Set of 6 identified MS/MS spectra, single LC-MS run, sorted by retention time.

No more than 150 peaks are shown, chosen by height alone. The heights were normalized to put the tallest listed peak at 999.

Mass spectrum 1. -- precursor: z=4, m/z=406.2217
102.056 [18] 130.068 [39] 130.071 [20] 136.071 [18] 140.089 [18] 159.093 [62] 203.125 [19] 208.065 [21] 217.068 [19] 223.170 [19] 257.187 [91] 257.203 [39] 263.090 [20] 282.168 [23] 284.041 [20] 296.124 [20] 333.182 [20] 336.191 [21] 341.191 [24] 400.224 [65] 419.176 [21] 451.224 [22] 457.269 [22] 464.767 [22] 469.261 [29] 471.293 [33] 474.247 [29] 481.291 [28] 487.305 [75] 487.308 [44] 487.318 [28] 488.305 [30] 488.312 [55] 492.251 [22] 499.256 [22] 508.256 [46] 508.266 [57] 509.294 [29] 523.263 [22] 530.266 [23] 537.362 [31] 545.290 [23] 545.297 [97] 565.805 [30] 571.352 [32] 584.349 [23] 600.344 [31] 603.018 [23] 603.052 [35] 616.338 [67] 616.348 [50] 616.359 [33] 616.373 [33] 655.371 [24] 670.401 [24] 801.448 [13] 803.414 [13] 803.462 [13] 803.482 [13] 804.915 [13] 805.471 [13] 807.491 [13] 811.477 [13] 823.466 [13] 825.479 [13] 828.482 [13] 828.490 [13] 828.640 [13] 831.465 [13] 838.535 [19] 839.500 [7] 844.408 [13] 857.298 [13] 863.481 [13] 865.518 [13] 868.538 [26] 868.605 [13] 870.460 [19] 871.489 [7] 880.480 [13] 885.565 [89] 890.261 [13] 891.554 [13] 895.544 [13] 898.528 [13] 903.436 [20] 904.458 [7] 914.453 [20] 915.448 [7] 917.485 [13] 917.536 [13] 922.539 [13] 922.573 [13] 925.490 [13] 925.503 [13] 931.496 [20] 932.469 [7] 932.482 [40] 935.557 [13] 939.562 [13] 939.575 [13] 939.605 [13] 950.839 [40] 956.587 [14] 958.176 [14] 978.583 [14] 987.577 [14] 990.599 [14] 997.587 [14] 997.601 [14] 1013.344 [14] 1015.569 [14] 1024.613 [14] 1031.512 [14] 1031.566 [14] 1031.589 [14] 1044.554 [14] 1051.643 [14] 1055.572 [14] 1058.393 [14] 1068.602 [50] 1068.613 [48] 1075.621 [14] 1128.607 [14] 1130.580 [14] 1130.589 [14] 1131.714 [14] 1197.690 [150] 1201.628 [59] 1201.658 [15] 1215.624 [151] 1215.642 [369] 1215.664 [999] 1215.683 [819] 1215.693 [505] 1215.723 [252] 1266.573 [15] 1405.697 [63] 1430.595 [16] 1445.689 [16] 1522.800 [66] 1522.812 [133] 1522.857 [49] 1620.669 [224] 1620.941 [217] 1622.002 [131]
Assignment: VPSHAVVARTVGGKED
Conf.: 0.90
Annotation: 263.09 y_2, 932.48 y_9, 1031.57 y_10, 1130.59 y_11, 565.81 y_11++, 1201.66 y_12, 1522.80 y_15, 508.27 y_15+++, 492.25 b_5, 917.54 b_9, 616.35 b_13++, 844.41 y_8-NH3, 914.45 y_9-H2O, 474.25 b_5-H2O, 102.06 immonium E, 915.45 y_9-H2O iso1

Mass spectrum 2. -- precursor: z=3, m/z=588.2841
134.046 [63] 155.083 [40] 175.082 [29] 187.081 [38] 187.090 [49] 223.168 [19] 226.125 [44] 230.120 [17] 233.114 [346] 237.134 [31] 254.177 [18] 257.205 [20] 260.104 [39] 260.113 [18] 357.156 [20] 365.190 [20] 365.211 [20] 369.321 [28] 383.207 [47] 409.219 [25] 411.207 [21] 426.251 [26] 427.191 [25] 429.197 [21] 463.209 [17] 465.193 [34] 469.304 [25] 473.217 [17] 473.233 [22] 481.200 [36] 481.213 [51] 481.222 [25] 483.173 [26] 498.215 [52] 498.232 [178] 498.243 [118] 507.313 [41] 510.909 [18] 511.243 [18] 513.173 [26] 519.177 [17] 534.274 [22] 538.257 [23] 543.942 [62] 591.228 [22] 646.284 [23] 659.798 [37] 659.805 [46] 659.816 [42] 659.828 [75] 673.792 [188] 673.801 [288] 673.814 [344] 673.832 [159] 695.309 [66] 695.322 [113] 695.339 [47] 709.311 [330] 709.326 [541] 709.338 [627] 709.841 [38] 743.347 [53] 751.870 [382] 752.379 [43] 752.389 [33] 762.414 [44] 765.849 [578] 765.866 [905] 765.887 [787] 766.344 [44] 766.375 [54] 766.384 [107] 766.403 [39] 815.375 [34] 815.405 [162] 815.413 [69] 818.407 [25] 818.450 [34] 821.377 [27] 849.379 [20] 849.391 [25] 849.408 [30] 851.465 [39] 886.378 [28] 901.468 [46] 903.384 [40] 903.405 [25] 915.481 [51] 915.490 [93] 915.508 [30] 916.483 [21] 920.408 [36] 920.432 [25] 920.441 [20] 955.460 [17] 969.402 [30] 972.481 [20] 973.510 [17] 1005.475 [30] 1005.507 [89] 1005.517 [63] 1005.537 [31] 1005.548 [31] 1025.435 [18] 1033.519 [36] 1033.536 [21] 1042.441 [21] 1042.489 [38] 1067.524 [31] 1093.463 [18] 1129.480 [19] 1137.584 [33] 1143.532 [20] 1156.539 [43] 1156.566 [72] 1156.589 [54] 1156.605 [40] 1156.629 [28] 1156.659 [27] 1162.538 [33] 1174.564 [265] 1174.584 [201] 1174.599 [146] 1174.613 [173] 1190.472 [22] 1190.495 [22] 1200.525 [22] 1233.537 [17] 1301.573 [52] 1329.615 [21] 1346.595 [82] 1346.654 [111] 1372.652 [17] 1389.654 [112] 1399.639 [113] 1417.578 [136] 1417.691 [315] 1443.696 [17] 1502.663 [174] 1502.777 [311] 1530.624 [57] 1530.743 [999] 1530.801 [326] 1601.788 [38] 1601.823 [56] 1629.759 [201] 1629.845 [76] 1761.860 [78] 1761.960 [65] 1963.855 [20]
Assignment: RPEDYQGGRTGEAIVD
Conf.: 0.90
Annotation: 134.05 y_1, 233.11 y_2, 383.21 b_3, 498.23 b_4, 903.38 b_8, 1346.60 b_12, 673.81 b_12++, 1417.69 b_13, 709.33 b_13++, 1530.74 b_14, 765.87 b_14++, 1629.76 b_15, 815.41 b_15++, 237.13 b_2-NH3, 365.19 b_3-H2O, 481.20 b_4-NH3, 886.38 b_8-NH3, 1042.49 b_9-NH3, 1143.53 b_10-NH3, 1200.53 b_11-NH3, 1329.62 b_12-NH3, 1399.64 b_13-H2O, 1389.65 a_13, 1601.82 a_15, 766.38 b_14++ iso1

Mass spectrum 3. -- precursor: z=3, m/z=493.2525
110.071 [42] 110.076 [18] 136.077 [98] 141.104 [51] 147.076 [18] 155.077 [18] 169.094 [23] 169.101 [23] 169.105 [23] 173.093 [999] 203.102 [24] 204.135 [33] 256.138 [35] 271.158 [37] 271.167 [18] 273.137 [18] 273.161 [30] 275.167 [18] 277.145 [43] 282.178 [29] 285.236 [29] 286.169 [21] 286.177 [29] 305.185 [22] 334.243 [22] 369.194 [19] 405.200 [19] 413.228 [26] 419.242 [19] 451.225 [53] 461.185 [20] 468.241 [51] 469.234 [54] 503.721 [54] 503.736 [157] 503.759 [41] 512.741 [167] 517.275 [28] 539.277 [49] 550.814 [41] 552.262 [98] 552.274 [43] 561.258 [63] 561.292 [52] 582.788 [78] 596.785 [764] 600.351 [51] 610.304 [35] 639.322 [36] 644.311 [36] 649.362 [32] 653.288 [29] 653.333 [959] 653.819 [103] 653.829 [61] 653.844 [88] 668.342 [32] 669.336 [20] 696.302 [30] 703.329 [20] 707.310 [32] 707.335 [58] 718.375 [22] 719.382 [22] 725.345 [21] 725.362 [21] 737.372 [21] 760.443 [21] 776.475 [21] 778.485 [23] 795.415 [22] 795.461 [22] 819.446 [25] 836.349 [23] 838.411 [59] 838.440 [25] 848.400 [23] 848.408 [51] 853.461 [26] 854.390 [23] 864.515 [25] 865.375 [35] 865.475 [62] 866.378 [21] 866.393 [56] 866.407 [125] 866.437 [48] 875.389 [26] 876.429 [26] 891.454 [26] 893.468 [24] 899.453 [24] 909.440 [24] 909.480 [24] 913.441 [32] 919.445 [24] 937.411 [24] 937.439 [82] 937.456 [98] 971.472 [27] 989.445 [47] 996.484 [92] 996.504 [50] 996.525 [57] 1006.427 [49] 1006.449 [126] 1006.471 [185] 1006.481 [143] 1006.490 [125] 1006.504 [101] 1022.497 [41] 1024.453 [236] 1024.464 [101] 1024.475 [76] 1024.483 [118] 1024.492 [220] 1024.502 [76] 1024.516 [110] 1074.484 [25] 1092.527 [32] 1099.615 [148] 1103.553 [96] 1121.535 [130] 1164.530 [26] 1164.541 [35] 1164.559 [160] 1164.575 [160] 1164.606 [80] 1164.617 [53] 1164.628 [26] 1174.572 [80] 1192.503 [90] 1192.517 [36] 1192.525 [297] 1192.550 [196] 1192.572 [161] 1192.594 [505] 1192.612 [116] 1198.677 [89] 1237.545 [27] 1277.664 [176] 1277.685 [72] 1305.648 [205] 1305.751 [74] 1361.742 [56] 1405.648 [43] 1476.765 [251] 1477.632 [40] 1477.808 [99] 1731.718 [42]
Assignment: GLEHRGSEASPALPG
Conf.: 0.90
Annotation: 173.09 y_2, 286.18 y_3, 737.37 b_7, 369.19 b_7++, 866.41 b_8, 937.46 b_9, 469.23 b_9++, 1024.48 b_10, 512.74 b_10++, 1121.54 b_11, 561.26 b_11++, 1192.57 b_12, 596.79 b_12++, 1305.65 b_13, 653.33 b_13++, 1024.50 y_11-NH3, 719.38 b_7-H2O, 848.41 b_8-H2O, 919.45 b_9-H2O, 1006.47 b_10-H2O, 503.74 b_10-H2O++, 1103.55 b_11-H2O, 552.26 b_11-H2O++, 1174.57 b_12-H2O, 644.31 b_13-H2O++, 838.41 a_8, 996.48 a_10, 1164.58 a_12, 1277.66 a_13, 141.10 int PA-CO, 169.09 int PA, 282.18 int PAL, 110.07 immonium H, 653.83 b_13++ iso1, 653.84 b_13++ iso1

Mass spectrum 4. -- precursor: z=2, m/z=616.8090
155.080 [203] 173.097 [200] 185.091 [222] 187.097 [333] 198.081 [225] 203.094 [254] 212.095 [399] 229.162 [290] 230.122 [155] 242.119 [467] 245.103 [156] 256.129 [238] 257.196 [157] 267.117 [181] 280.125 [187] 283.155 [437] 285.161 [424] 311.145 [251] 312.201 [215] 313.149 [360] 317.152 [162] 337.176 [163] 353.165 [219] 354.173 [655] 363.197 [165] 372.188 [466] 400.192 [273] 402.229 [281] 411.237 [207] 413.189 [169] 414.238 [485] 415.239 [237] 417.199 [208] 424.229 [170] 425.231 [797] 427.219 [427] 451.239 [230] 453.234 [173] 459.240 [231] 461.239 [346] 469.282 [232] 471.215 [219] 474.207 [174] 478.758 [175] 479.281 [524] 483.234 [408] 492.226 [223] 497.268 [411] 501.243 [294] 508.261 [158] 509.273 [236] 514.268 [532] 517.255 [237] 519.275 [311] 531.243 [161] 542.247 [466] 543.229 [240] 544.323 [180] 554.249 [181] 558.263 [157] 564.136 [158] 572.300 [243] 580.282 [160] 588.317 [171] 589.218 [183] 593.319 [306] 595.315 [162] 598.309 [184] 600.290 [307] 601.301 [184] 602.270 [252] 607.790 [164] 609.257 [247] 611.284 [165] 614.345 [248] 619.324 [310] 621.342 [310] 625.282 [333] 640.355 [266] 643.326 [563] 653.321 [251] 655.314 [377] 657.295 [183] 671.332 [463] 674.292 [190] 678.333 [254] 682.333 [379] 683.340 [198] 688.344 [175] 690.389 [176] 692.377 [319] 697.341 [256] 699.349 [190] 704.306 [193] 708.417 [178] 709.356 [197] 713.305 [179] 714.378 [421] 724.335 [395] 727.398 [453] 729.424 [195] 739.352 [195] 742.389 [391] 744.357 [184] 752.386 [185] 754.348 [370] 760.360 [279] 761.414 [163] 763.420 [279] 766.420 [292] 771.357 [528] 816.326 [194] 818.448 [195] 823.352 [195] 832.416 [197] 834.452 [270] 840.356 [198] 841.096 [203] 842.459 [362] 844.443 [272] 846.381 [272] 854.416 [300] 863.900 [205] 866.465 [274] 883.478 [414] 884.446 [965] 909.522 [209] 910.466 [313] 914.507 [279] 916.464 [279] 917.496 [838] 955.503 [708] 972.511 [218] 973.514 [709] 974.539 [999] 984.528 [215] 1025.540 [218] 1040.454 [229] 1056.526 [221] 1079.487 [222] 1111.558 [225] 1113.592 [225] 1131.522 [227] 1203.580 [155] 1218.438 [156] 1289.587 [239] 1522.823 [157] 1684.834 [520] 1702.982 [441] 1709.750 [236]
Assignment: AAAASAAEAGIATTG
Conf.: 0.99
Annotation: 519.28 y_6, 285.16 b_4, 372.19 b_5, 514.27 b_7, 643.33 b_8, 771.36 b_10, 884.45 b_11, 955.50 b_12, 1056.53 b_13, 572.30 y_7-H2O, 354.17 b_5-H2O, 425.23 b_6-H2O, 625.28 b_8-H2O, 866.47 b_11-H2O, 607.79 prec-H2O++

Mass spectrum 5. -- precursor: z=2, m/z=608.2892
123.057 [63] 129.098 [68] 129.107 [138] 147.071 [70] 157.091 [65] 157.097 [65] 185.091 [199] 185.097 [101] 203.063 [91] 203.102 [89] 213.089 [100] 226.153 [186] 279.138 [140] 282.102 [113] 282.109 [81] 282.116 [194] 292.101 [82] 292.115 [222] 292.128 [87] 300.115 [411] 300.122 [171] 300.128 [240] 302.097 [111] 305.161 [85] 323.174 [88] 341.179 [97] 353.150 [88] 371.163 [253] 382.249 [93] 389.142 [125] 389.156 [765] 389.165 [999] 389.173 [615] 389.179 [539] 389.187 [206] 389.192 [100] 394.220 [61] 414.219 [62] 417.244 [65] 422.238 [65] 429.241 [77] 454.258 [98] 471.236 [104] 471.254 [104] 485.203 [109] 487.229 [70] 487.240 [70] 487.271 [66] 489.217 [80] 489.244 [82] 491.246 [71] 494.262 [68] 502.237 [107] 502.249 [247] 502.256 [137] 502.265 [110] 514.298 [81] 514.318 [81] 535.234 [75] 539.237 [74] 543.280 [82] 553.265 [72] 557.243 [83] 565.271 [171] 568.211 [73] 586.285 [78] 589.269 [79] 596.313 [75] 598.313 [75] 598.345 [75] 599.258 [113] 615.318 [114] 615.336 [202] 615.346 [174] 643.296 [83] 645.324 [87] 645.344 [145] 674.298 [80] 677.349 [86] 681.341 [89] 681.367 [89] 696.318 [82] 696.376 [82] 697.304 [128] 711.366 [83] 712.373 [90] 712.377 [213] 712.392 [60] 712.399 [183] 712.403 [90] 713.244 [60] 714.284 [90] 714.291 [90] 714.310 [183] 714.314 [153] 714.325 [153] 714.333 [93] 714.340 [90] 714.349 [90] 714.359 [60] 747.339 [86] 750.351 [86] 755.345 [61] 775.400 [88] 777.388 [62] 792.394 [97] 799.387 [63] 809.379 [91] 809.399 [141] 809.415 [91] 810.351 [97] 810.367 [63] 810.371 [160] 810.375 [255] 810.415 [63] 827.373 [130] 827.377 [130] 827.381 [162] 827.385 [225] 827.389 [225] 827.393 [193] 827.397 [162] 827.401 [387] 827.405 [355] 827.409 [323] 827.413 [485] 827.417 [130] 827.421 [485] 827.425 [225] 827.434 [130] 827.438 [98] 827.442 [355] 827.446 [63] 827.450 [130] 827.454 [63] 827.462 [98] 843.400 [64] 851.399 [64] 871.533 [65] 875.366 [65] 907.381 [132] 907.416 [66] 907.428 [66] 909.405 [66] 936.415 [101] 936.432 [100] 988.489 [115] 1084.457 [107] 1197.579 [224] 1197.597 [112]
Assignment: DPKMNGALPSDA
Conf.: 0.99
Annotation: 292.12 y_3, 389.17 y_4, 502.25 y_5, 875.37 y_9, 213.09 b_2, 341.18 b_3, 586.29 b_5, 643.30 b_6, 714.33 b_7, 827.41 b_8, 414.22 b_8++, 371.16 y_4-H2O, 323.17 b_3-H2O, 696.32 b_7-H2O, 697.30 b_7-NH3, 809.40 b_8-H2O, 810.38 b_8-NH3, 907.43 b_9-NH3, 185.09 a_2

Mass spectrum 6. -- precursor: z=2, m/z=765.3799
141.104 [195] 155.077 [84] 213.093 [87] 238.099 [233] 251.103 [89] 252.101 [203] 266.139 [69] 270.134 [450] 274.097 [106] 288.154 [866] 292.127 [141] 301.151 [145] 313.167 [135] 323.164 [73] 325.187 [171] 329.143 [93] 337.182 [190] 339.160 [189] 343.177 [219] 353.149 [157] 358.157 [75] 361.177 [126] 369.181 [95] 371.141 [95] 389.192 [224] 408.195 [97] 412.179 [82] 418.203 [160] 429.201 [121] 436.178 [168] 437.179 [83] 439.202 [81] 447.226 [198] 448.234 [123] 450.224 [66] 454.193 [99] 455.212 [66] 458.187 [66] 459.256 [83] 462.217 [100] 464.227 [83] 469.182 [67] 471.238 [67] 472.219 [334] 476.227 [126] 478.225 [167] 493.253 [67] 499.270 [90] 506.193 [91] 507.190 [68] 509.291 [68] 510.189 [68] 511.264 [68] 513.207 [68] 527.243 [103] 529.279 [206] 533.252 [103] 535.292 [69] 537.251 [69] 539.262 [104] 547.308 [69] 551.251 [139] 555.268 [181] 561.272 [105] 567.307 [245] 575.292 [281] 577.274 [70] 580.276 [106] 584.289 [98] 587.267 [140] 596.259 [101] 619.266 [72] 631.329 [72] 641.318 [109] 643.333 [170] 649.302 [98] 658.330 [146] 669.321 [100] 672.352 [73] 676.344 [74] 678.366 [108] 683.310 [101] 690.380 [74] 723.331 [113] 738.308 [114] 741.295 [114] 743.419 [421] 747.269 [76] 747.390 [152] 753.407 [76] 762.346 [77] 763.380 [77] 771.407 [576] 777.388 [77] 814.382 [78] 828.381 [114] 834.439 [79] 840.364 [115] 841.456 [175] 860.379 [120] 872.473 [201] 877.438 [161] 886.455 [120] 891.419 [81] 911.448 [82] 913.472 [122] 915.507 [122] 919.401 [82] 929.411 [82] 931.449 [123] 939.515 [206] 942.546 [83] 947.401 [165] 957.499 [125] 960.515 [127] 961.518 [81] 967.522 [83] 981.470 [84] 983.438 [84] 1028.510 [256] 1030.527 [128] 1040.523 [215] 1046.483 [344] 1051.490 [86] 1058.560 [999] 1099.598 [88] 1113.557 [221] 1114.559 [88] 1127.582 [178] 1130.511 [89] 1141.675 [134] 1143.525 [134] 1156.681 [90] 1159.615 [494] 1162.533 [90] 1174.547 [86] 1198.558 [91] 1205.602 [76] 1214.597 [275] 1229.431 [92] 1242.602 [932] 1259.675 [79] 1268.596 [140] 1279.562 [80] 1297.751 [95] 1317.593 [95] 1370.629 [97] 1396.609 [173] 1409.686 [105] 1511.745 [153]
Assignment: DPGTTPPGHSVPVPAT
Conf.: 0.99
Annotation: 288.15 y_3, 1058.56 y_11, 1159.62 y_12, 213.09 b_2, 371.14 b_4, 472.22 b_5, 723.33 b_8, 860.38 b_9, 947.40 b_10, 1046.48 b_11, 1143.53 b_12, 1242.60 b_13, 270.13 y_3-H2O, 1040.52 y_11-H2O, 252.10 b_3-H2O, 353.15 b_4-H2O, 454.19 b_5-H2O, 551.25 b_6-H2O, 929.41 b_10-H2O, 1028.51 b_11-H2O, 1214.60 a_13, 389.19 int PPGH, 476.23 int PPGHS, 575.29 int PPGHSV

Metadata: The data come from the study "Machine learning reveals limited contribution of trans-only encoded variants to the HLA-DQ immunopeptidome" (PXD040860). The sample was prepared from Homo sapiens. Recorded for this sample: run type: fraction series; strain: IHW09043; material: HLA-homozygous B lymphoblastoid cells; medium: RPMI with 15% fetal bovine serum and sodium pyruvate; extract: HLA-DQ-bound peptides (SPVL3 antibody affinity eluate); fraction: RP-HPLC fraction 17. The peptides under study were measured in the absence of a protease digestion step. Acquisition was done on TripleTOF 5600.